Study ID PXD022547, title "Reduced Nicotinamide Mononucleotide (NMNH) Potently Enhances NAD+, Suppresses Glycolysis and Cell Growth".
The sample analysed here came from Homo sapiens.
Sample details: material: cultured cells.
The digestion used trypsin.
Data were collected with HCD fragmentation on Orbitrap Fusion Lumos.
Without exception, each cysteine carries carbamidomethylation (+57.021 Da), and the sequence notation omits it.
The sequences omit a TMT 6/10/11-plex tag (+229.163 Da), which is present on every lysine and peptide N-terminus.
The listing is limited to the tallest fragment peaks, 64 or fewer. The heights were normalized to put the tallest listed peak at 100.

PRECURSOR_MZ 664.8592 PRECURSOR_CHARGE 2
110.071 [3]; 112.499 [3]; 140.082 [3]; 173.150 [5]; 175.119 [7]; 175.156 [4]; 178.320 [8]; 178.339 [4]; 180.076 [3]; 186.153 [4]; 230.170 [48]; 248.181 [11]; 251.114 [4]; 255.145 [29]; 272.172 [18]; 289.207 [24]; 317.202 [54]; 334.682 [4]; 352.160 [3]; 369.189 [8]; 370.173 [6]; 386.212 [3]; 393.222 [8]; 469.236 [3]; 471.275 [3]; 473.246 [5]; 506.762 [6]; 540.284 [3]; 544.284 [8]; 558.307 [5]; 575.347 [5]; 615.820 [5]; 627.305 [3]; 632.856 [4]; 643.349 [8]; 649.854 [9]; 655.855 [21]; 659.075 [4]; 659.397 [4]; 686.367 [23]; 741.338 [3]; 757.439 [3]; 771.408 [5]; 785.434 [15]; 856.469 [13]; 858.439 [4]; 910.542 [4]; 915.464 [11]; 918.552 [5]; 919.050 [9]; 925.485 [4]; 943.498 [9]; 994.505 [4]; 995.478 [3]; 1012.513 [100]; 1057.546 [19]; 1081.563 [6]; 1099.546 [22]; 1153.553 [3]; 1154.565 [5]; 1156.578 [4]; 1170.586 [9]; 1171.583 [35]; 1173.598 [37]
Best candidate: SPGSQVASNPR
Match probability: 99%
Formula: C52[13C]4H94N17[15N]O19
Theoretical neutral mass: 1327.7047 Da
Precursor error: -0.7 ppm
Cleavages seen: 10 of 10
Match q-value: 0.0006
Neutral mass: 1327.704 Da
Peptide ends: one end was not made by the enzyme
Order taken from the database: none
Fragment ions: 175.119 = y1, 230.170 = tag ion, 255.145 = y2-NH3, 272.172 = y2, 289.207 = a1, 317.202 = b1, 369.189 = y3-NH3, 370.173 = int PGSQ, 386.212 = y3, 469.236 = int PGSQV, 471.275 = b3, 473.246 = y4, 506.762 = y10²⁺, 544.284 = y5, 558.307 = b4, 643.349 = y6, 655.855 = parent-H2O²⁺, 686.367 = b5, 757.439 = a6, 771.408 = y7, 785.434 = b6, 856.469 = b7, 858.439 = y8, 915.464 = y9, 925.485 = b8-H2O, 943.498 = b8, 994.505 = y10-H2O, 995.478 = y10-NH3, 1012.513 = y10, 1057.546 = b9